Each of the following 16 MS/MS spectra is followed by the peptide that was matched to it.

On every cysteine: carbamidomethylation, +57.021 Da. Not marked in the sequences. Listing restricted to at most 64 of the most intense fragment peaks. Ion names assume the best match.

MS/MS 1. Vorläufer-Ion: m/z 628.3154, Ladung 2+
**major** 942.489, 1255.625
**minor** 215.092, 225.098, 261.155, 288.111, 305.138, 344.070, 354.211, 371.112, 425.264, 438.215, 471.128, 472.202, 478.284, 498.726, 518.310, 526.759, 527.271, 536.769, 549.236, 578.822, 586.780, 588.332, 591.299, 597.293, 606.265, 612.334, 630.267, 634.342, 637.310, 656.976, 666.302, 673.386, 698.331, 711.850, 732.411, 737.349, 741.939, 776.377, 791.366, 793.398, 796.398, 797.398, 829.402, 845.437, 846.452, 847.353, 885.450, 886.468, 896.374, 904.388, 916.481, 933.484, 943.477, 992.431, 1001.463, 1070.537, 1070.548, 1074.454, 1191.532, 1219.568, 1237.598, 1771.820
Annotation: y4 (518.31), y6 +VD (732.41), y7 +N (846.45), y8 +S (933.48), y9 +H (1070.54), y9-NH3++ (527.27), y10-NH3++ (591.30), b3-H2O (305.14), b6-NH3 (606.27), p (1255.63)
Putative IDs:
- GQHSNVDMLVR (99%)
Mods: none
Chemical formula: C51H86N18O17S
Calculated mass: 1254.6139 Da
Precursor mass error: +1.9 ppm
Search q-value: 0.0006
Species: Homo sapiens
Precursor neutral mass: 1254.616 Da

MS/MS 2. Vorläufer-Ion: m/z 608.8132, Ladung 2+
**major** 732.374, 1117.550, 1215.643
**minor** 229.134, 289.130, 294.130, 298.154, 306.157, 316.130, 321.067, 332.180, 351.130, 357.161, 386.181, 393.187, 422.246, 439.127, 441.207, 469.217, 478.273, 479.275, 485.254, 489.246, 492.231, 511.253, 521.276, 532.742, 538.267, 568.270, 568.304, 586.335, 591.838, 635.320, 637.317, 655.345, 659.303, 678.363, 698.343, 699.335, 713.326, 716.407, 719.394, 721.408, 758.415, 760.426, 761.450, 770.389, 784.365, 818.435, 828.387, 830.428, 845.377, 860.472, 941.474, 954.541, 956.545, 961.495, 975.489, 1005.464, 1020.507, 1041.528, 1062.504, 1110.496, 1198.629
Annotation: y2 +MR (306.16), y5 +ETV (635.32), y6 +P (732.37), y7 +K (860.47), y8 +C (1020.51), y9 +P (1117.55), b3 +VPC (357.16), b4 +K (485.25), y2-NH3 (289.13), y4-NH3 (489.25)
Putative IDs:
- VPCKPETVMR (99%)
Mods: only the fixed ones
Chemical formula: C51H89N15O15S2
Calculated mass: 1215.6104 Da
Precursor mass error: +1.2 ppm
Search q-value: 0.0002
Species: Homo sapiens
Precursor neutral mass: 1215.612 Da

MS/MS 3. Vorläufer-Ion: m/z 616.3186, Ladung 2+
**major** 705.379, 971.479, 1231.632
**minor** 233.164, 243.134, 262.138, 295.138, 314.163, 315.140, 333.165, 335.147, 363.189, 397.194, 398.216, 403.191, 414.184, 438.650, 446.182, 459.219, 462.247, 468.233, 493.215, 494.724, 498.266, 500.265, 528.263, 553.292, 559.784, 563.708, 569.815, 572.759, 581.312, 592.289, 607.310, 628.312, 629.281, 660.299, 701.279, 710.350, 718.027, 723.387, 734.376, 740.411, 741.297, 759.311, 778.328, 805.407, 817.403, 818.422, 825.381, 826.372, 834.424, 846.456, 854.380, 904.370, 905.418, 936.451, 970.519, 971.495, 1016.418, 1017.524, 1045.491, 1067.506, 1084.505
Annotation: y2 +DK (262.14), y3 +T (363.19), y5 +TQ (592.29), y6 +L (705.38), y7 +E (834.42), y8 +H (971.48), y9++ +F (559.78), b3 +IFH (398.22), y7-NH3 (817.40), b6-H2O (723.39), b9-H2O (1067.51), a2 (233.16), p-H2O++ (607.31), p (1231.63)
Putative IDs:
- IFHELTQTDK (99%)
Mods: none
Chemical formula: C55H86N14O18
Calculated mass: 1230.6245 Da
Precursor mass error: -1.5 ppm
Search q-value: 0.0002
Species: Homo sapiens
Precursor neutral mass: 1230.623 Da

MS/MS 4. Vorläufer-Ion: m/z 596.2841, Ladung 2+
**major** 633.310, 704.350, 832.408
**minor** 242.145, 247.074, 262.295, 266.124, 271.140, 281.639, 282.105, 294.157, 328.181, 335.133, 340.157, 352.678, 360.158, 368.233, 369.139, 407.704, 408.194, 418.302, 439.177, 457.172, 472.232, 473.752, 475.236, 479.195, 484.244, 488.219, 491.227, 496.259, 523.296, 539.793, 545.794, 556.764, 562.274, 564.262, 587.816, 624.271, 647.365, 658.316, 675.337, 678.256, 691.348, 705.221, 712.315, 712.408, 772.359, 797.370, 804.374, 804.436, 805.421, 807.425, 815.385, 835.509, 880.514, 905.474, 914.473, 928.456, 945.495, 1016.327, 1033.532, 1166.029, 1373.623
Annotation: y3 +HYR (475.24), y4 +S (562.27), y5 +A (633.31), y6 +A (704.35), y6++ (352.68), y7 +Q (832.41), y8 +L (945.50), b2 +DM (247.07), b3 +L (360.16), b4 +Q (488.22), y7-NH3 (815.39), y7-H2O++ (407.70), y7-NH3++ (408.19), y8-NH3 (928.46), QAA internal (271.14)
Putative IDs:
- DMLQAASHYR (99%)
Mods: none
Chemical formula: C50H78N16O16S
Calculated mass: 1190.5502 Da
Precursor mass error: +2.9 ppm
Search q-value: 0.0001
Species: Homo sapiens
Precursor neutral mass: 1190.554 Da

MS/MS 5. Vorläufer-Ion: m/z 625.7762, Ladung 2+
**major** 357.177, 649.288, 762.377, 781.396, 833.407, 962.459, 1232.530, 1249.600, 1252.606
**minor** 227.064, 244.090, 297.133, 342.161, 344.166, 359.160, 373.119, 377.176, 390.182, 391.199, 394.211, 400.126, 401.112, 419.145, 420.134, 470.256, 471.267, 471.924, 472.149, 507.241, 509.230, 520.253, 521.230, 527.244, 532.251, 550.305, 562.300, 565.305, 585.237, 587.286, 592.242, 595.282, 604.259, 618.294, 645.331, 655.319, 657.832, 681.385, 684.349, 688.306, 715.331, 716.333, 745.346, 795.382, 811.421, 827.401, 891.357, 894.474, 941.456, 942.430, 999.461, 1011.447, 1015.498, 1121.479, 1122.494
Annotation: y3 +CWR (521.23), y4 +Q (649.29), y5 +L (762.38), y6 +A (833.41), y7 +E (962.46), y8 +C (1122.49), y2-NH3 (344.17), y5-NH3 (745.35), b3-H2O (400.13), b3-NH3 (401.11), b4-NH3 (472.15), b5-NH3 (585.24)
Putative IDs:
- QCEALQCWR (99%)
Mods: only the fixed ones
Chemical formula: C51H79N17O16S2
Calculated mass: 1249.5332 Da
Precursor mass error: +3.7 ppm
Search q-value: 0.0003
Species: Homo sapiens
Precursor neutral mass: 1249.538 Da

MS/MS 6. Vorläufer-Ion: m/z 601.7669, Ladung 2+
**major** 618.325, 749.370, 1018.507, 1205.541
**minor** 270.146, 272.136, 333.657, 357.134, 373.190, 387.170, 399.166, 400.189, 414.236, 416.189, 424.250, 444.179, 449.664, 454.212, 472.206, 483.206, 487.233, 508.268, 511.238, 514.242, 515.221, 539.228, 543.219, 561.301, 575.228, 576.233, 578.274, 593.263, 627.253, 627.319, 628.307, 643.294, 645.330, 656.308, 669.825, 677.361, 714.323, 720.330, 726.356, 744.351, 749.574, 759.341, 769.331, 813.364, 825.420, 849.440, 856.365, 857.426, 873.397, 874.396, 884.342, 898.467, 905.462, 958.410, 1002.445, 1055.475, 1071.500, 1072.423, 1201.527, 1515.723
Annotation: y3 +CHR (472.21), y4 +R (628.31), b4 (575.23), p-NH3++ (593.26)
Putative IDs:
- (+42.01)-ERCSRCHR (85%)
Mods: acetylation on the N-terminus
Chemical formula: C44H75N21O15S2
Calculated mass: 1201.5193 Da
Precursor mass error: -0.0 ppm
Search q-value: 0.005
Species: Homo sapiens
Precursor neutral mass: 1201.519 Da

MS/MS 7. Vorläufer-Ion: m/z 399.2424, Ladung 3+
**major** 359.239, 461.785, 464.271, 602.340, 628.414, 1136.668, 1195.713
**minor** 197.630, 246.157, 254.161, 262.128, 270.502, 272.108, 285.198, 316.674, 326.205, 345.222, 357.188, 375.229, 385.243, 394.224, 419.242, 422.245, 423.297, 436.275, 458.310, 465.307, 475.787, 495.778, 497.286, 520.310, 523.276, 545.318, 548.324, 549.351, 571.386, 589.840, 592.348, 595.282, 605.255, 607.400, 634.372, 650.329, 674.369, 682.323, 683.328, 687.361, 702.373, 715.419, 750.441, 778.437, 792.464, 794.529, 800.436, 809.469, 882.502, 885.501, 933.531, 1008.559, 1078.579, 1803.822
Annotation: y2 +AR (246.16), y3 +L (359.24), y4 +W (545.32), y5 +G (602.34), y6 +L (715.42), y9++ +RPA (520.31), b6++ (326.21), b7++ +W (419.24), b8++ +L (475.79), b4-NH3 (464.27), b6-NH3 (634.37), b8-NH3 (933.53), p (1195.71)
Putative IDs:
- RRPALGWLAR (99%)
Mods: none
Chemical formula: C54H90N20O11
Calculated mass: 1194.7098 Da
Precursor mass error: -3.7 ppm
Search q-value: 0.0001
Species: Homo sapiens
Precursor neutral mass: 1194.705 Da

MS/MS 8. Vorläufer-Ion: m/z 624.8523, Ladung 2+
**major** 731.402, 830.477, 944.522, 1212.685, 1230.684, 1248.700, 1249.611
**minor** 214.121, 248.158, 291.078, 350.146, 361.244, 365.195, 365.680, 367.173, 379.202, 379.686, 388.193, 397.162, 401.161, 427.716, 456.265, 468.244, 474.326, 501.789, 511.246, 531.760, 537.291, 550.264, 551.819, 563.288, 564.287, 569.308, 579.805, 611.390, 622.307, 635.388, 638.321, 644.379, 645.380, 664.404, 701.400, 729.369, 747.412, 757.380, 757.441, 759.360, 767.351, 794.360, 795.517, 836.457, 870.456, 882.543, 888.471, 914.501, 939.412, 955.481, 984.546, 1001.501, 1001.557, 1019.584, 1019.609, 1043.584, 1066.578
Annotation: y2 +TK (248.16), y3 +L (361.24), y4 +L (474.33), y5 +H (611.39), y7 +LA (795.52), y8 +S (882.54), y9 +H (1019.61), b3 +QTH (367.17), b6 +SLA (638.32), b7++ +H (388.19), b8 +L (888.47), b9 +L (1001.56), y6-H2O (664.40), y9-NH3++ (501.79), y10-H2O++ (551.82), b3-NH3 (350.15), b5-NH3 (550.26), b7-H2O (757.38), b7-NH3++ (379.69), b8-H2O (870.46)
Putative IDs:
- QTHSLAHLLTK (90%)
Mods: none
Chemical formula: C55H93N17O16
Calculated mass: 1247.6986 Da
Precursor mass error: -6.9 ppm
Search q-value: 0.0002
Species: Homo sapiens
Precursor neutral mass: 1247.690 Da

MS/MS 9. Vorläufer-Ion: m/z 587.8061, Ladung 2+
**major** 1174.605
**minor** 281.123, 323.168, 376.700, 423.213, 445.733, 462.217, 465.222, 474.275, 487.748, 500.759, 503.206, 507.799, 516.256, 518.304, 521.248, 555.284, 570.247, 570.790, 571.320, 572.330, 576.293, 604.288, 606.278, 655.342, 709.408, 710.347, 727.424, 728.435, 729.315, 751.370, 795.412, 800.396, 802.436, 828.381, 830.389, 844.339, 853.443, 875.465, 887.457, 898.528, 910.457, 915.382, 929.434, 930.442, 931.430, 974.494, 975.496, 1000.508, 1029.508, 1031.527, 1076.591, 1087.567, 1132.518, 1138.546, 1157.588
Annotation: y4 (474.28), y5 +P (571.32), y6 +R (727.42), y7 +C (887.46), y8 +S (974.49), y8++ (487.75), y9 +L (1087.57), b5 (604.29), b8 +PPM (929.43), b8++ (465.22), a5 (576.29), p (1174.61), b8 13C (930.44)
Putative IDs:
- SLSCRPPMVK (90%)
Mods: only the fixed ones
Chemical formula: C49H87N15O14S2
Calculated mass: 1173.5998 Da
Precursor mass error: -1.9 ppm
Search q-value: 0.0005
Species: Homo sapiens
Precursor neutral mass: 1173.598 Da

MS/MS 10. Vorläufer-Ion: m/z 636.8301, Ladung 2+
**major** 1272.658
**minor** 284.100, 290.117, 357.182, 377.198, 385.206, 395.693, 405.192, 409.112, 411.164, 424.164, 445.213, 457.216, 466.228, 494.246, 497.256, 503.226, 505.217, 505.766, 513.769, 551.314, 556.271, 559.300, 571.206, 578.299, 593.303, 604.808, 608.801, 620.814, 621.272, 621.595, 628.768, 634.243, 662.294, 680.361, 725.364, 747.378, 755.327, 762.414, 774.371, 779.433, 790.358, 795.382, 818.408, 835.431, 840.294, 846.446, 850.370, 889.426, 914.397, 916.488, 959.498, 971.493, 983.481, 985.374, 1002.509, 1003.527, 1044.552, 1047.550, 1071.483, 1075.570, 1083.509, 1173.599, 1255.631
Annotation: y4 (551.31), y5 +E (680.36), y6 +V (779.43), y7 +H (916.49), y8 +Q (1044.55), y9 +E (1173.60), b3 +VEQ (357.18), b4 +H (494.25), b5 +V (593.30), b7 +EL (835.43), y6-NH3 (762.41), y8-H2O++ (513.77), y9-H2O++ (578.30), b7-NH3 (818.41), p (1272.66)
Putative IDs:
- VEQHVELYQK (99%)
Mods: none
Chemical formula: C57H89N15O18
Calculated mass: 1271.6510 Da
Precursor mass error: -4.2 ppm
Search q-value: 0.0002
Species: Homo sapiens
Precursor neutral mass: 1271.646 Da

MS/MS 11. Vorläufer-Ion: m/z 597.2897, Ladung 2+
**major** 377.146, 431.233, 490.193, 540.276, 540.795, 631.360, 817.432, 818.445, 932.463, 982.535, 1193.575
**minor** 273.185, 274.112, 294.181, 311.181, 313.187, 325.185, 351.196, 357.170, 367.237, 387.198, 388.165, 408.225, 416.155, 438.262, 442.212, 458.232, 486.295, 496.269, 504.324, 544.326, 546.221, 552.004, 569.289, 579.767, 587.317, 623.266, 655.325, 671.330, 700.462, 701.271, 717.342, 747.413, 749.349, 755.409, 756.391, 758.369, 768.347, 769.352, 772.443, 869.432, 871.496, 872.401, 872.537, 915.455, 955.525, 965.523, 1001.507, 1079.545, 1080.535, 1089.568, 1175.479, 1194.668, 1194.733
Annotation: y2 +FK (294.18), y3 +H (431.23), y4 +L (544.33), y5 +S (631.36), y6 +W (817.43), y7 +D (932.46), y8 +F (1079.55), y8++ (540.28), b4 (377.15), p (1193.58)
Putative IDs:
- GGFDWSLHFK (99%)
Mods: none
Chemical formula: C58H76N14O14
Calculated mass: 1192.5665 Da
Precursor mass error: -1.4 ppm
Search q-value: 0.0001
Species: Homo sapiens
Precursor neutral mass: 1192.565 Da

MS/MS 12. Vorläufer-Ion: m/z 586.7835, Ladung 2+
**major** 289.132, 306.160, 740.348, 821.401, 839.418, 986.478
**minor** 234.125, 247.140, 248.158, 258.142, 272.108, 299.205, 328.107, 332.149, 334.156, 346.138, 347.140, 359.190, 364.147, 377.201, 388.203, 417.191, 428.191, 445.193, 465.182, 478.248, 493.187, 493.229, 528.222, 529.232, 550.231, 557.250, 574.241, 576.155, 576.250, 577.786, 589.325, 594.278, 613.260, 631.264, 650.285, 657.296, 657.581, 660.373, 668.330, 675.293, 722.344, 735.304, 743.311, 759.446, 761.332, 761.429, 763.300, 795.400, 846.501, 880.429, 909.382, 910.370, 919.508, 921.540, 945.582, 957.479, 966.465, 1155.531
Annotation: y2 +TK (248.16), y3 +E (377.20), y4 +T (478.25), y6 +FD (740.35), y7 +V (839.42), y8 +F (986.48), b2 +WF (334.16), y3-H2O (359.19), y5-NH3 (576.25), y6-H2O (722.34), y7-H2O (821.40), a2 (306.16), p-H2O++ (577.79), FDT-H2O internal (346.14), FDT internal (364.15), FDTE internal (493.19)
Putative IDs:
- WFVFDTETK (99%)
Mods: none
Chemical formula: C57H77N11O16
Calculated mass: 1171.5550 Da
Precursor mass error: -2.2 ppm
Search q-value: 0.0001
Species: Homo sapiens
Precursor neutral mass: 1171.552 Da

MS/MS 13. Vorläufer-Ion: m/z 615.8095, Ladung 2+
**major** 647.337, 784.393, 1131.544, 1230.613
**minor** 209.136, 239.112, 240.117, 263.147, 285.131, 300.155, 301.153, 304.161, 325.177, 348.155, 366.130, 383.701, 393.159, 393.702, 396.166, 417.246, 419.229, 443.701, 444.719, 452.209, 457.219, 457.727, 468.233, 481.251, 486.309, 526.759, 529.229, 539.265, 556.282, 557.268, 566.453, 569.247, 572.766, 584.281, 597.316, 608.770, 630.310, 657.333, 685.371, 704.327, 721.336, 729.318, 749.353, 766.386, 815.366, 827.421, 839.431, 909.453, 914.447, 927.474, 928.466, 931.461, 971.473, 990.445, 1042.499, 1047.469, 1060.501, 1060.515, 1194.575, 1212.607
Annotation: y2 +ER (304.16), y3 +L (417.25), y5 +TE (647.34), y6 +H (784.39), y7 +F (931.46), y8 +E (1060.50), y9 +A (1131.54), b3 +VAE (300.16), b5 +FH (584.28), y5-NH3 (630.31), y6-H2O (766.39), y6-H2O++ (383.70), y7-NH3 (914.45), y7-NH3++ (457.73), y8-H2O (1042.50), y9-H2O++ (557.27), b8-H2O (909.45), p (1230.61), HT internal (239.11), AEF internal (348.16)
Putative IDs:
- VAEFHTELER (99%)
Mods: none
Chemical formula: C54H83N15O18
Calculated mass: 1229.6041 Da
Precursor mass error: +0.3 ppm
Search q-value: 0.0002
Species: Homo sapiens
Precursor neutral mass: 1229.604 Da

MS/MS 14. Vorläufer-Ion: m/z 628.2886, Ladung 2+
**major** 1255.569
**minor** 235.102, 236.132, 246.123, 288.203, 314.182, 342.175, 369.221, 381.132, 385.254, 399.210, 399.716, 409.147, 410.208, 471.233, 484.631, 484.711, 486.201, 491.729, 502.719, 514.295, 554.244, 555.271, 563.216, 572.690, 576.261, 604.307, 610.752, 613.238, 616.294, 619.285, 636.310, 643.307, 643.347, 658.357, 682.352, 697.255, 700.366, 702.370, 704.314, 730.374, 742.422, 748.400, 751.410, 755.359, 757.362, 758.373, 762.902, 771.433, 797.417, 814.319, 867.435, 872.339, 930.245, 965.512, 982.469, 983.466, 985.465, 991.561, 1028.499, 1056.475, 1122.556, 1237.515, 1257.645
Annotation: y3 +LPR (385.25), y4 +E (514.30), y5 +E (643.35), y6 +S (730.37), y7 +H (867.44), y8 +D (982.47), y8++ (491.73), b5 (613.24), y9-NH3++ (576.26), a2 (246.12), p-H2O++ (619.29), p (1255.57)
Putative IDs:
- SWDHSEELPR (99%)
Mods: none
Chemical formula: C54H78N16O19
Calculated mass: 1254.5629 Da
Precursor mass error: -0.2 ppm
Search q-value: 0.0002
Species: Homo sapiens
Precursor neutral mass: 1254.563 Da

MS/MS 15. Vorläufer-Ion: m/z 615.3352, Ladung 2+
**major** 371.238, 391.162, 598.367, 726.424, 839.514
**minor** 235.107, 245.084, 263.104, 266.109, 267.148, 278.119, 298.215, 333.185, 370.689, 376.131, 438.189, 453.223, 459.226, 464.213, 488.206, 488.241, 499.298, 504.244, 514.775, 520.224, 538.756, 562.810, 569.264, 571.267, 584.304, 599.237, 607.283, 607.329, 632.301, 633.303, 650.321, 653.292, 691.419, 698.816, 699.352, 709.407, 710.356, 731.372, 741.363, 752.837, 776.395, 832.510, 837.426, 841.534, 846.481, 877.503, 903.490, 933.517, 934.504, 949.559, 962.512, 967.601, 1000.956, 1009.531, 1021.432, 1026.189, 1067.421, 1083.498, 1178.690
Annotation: y3 +PVR (371.24), y4 +Q (499.30), y5 +V (598.37), y6 +Q (726.42), y7 +I (839.51), b2 +DF (263.10), b3 +Q (391.16), b4 +I (504.24), b5 +Q (632.30), b6 +V (731.37), y6-NH3 (709.41), a2 (235.11)
Putative IDs:
- DFQIQVQPVR (99%)
Mods: none
Chemical formula: C55H88N16O16
Calculated mass: 1228.6564 Da
Precursor mass error: -0.5 ppm
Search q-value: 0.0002
Species: Homo sapiens
Precursor neutral mass: 1228.656 Da

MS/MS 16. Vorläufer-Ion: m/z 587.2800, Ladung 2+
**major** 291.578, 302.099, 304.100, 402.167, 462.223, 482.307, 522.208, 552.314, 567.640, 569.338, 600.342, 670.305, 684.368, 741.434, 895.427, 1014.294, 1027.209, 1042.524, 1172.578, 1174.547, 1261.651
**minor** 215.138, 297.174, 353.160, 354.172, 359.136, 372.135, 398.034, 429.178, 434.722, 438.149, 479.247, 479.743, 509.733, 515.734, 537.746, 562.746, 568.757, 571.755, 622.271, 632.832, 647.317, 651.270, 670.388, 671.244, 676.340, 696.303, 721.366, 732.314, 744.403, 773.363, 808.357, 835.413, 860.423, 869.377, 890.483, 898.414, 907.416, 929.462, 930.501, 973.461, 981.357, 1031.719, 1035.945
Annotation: y4 (482.31), y5 +S (569.34), y6 +T (670.39), y7 +A (741.43), y10 +DGE (1042.52), b3 +MDG (304.10), y5-NH3 (552.31)
Putative IDs:
- MDGEATSPLPR (99%)
Mods: none
Chemical formula: C48H80N14O18S
Calculated mass: 1172.5496 Da
Precursor mass error: -3.5 ppm
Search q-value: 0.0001
Species: Homo sapiens
Precursor neutral mass: 1172.545 Da

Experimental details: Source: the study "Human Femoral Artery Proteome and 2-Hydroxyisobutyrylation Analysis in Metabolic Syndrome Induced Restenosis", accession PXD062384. The specimen is from Homo sapiens. Digestion of the proteins employed trypsin. Instrument for these spectra: timsTOF Pro. Multiply charged fragments may be listed at their singly charged m/z, since the data were charge-deconvoluted.